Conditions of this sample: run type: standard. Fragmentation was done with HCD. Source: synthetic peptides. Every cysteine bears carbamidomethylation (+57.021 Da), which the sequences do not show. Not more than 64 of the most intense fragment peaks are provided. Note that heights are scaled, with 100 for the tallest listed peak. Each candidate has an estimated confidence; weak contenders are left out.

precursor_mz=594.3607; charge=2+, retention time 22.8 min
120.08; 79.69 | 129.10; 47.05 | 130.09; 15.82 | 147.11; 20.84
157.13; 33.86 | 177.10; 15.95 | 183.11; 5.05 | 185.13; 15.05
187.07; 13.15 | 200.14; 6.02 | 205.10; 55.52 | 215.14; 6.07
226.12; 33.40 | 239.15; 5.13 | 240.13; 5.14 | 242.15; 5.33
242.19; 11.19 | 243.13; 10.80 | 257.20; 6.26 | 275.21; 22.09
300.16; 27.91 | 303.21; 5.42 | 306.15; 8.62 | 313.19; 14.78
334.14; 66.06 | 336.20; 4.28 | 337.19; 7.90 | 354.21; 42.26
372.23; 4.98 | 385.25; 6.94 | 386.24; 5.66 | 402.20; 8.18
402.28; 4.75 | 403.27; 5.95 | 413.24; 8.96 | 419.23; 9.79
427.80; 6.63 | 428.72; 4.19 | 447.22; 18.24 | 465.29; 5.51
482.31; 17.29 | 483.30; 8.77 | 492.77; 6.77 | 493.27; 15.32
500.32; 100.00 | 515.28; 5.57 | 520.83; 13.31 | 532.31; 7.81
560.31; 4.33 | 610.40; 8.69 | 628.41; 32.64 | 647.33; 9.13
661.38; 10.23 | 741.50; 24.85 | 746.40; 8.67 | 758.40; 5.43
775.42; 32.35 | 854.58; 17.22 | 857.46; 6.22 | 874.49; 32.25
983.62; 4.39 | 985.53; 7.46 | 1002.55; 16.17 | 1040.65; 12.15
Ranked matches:
1. FGELLKPQKK - 99%
Modifications: none; Elemental formula: C56H94N14O14; Calculated monoisotopic mass: 1186.7074 Da; Mass error: -0.5 ppm; Measured neutral mass: 1186.707 Da; Residues whose order the peaks leave open: none
Peak identities: 147.11 [y1 +K], 275.21 [y2 +K], 403.27 [y3 +Q], 500.32 [y4 +P], 628.41 [y5 +K], 741.50 [y6 +L], 854.58 [y7 +L], 427.80 [y7²⁺], 983.62 [y8 +E], 1040.65 [y9 +G], 520.83 [y9²⁺], 205.10 [b2 +FG], 334.14 [b3 +E], 447.22 [b4 +L], 560.31 [b5 +L], 129.10 [y1-H2O], 130.09 [y1-NH3], 257.20 [y2-H2O], 385.25 [y3-H2O], 386.24 [y3-NH3], 482.31 [y4-H2O], 177.10 [a2], 306.15 [a3], 419.23 [a4], 532.31 [a5], 187.07 [int GE], 215.14 [int EL-CO], 226.12 [int PQ], 242.19 [int LK], 243.13 [int EL], 300.16 [int GEL], 354.21 [int KPQ], 413.24 [int GELL], 120.08 [immonium F]